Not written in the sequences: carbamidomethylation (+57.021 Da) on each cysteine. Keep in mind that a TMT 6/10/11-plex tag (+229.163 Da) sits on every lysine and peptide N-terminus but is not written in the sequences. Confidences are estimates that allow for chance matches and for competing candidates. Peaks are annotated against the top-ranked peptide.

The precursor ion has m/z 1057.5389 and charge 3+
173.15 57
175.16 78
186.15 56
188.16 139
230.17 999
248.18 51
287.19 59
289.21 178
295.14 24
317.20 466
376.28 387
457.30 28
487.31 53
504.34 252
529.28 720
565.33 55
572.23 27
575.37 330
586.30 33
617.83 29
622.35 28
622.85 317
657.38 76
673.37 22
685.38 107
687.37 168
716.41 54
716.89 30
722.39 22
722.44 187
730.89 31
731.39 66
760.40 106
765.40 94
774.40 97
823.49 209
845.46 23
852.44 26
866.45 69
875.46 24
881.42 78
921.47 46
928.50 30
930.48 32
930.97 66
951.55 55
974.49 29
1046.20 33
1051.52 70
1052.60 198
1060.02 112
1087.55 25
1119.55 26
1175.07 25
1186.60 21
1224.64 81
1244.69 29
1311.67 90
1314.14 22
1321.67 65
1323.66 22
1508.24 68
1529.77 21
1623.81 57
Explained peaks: y1 (376.28); y2 (504.34); y3 (575.37); y4 (722.44); y5 (823.49); y6 (951.55); y7 (1052.60); y9 (1224.64); y10 (1311.67); y13 (1623.81); y21^2 (1321.67); b1 (317.20); b3 (529.28); b4 (586.30); b5 (685.38); b7^2 (565.33); b8 (1244.69); b8^2 (622.85); b9^2 (687.37); b10^2 (730.89); b11^2 (774.40); b13^2 (866.45); b14^2 (930.48); b17^2 (1060.02); y2-17 (487.31); b11-18^2 (765.40); b14-18^2 (921.47); a1 (289.21); a5 (657.38); PSQSGD internal (572.23); intact tag (230.17); b14^2 iso1 (930.97)
Candidates:
#1 SPDGVSKDESSPSQSGDTQTFAQK 99%
Modified residues: only the fixed ones
Share of listed intensity explained: 80%
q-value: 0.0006
Organism: Mus musculus
Residues the ladder does not order: P2-D3, S6-K7, P12-S13, G16-D17

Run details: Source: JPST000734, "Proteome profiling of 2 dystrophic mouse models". The material is from Mus musculus. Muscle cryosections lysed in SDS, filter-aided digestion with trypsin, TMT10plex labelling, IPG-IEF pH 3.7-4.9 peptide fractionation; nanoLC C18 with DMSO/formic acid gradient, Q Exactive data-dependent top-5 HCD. Recorded for this sample: strain: C57BL/6 background; material: tibialis anterior muscle; health: mixed: healthy and Duchenne muscular dystrophy models; multiplexed genotypes: wild type, mdx, mdx52 (3 mice each); fraction: IEF fraction 24. Proteins were cut into peptides with trypsin. Recorded with HCD fragmentation (instrument: Q Exactive).